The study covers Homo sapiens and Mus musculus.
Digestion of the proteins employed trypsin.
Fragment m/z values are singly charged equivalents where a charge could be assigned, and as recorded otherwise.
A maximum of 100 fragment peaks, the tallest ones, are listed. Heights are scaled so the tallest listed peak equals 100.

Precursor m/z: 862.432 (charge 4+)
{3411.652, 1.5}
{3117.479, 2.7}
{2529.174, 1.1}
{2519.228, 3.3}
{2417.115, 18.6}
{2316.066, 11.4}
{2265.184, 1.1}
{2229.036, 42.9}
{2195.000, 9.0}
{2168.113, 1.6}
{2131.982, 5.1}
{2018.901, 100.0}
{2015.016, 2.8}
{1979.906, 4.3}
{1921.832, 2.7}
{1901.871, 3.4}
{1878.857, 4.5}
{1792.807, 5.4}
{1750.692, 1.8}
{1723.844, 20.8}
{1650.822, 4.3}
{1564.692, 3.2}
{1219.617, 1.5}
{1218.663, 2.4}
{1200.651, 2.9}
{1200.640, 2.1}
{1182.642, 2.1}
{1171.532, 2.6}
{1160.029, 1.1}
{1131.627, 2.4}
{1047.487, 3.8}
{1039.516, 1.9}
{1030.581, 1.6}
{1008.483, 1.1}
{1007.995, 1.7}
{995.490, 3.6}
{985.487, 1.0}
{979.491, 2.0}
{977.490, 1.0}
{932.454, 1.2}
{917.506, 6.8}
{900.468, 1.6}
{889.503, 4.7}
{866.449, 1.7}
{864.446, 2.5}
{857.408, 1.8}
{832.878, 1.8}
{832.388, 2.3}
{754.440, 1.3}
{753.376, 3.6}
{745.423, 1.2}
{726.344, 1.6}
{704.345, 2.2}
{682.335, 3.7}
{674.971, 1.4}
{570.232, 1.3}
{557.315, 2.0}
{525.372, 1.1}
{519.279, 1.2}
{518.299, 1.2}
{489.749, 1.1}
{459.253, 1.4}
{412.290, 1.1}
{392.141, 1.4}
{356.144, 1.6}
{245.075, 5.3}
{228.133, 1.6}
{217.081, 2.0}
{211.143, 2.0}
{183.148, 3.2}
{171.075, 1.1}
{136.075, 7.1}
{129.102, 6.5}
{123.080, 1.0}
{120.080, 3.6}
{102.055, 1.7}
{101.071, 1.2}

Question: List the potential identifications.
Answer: ALKVLDNYLTSPLPEEVDETSAEDEGISQRK (99%)

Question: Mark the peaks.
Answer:
101.071,Imm-Q
102.055,Imm-E
129.102,y1-H2O+
136.075,Imm-Y
183.148,PL-CO internal
211.143,PL internal
217.081,DE-CO internal
245.075,DE internal
356.144,PEE internal
412.290,b4+
459.253,b8++
518.299,y4+
525.372,b5+
557.315,b10-H2O++
570.232,PEEVD internal
754.440,b7+
832.388,y15++
889.503,a8+
900.468,b8-NH3+
917.506,b8+
1030.581,b9+
1131.627,b10+
1200.651,b11-H2O+
1218.663,b11+
1564.692,y14+
1723.844,prec++
1792.807,y16+
1921.832,y17+
2018.901,y18+
2131.982,y19+
2229.036,y20+
2316.066,y21+
2417.115,y22+
3117.479,y28-NH3+

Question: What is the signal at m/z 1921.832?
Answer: m/z 1921.832 is y17+: the last 17 residues (EEVDETSAEDEGISQRK), charge 1+.

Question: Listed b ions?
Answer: b4, b5, b7, b8, b9, b10 and b11.

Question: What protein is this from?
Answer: Chloride intracellular channel protein 1 (Clic1, Q9Z1Q5, Mus musculus), residues 136 to 166.

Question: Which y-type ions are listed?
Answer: y4, y14, y15, y16, y17, y18, y19, y20, y21 and y22.